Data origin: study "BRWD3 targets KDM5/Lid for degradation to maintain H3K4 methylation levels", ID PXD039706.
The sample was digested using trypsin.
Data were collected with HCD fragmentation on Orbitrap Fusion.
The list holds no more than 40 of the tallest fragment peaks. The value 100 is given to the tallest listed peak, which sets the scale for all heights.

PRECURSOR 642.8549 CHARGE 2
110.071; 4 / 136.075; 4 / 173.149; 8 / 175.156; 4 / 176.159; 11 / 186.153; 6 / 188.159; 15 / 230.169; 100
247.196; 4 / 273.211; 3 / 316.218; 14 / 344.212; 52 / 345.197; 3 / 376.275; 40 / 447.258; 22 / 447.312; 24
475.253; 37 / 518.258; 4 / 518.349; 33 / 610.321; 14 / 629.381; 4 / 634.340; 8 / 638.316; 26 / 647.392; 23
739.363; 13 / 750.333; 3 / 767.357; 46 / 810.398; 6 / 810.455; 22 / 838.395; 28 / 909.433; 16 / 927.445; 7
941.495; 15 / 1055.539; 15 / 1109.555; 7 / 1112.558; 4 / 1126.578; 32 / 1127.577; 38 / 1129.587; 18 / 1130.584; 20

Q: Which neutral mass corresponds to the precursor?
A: From (m/z − 1.00728) × 2 we get 1283.695 Da.

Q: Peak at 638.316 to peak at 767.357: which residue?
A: It works out to 129.041, which fits glutamate (E) (residue mass 129.043).

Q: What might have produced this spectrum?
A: [+229.1629]-NMYEAAK[+229.1629], probability 0.99

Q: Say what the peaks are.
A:
- 376.275: y1
- 447.312: y2
- 518.349: y3
- 647.392: y4
- 810.455: y5
- 941.495: y6
- 344.212: b1
- 475.253: b2
- 638.316: b3
- 767.357: b4
- 838.395: b5
- 909.433: b6
- 629.381: y4-H2O
- 750.333: b4-NH3
- 316.218: a1
- 447.258: a2
- 610.321: a3
- 739.363: a4
- 810.398: a5
- 634.340: precursor-NH3²⁺
- 136.075: immonium Y
- 230.169: intact tag

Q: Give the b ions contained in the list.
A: b1, b2, b3, b4, b5 and b6.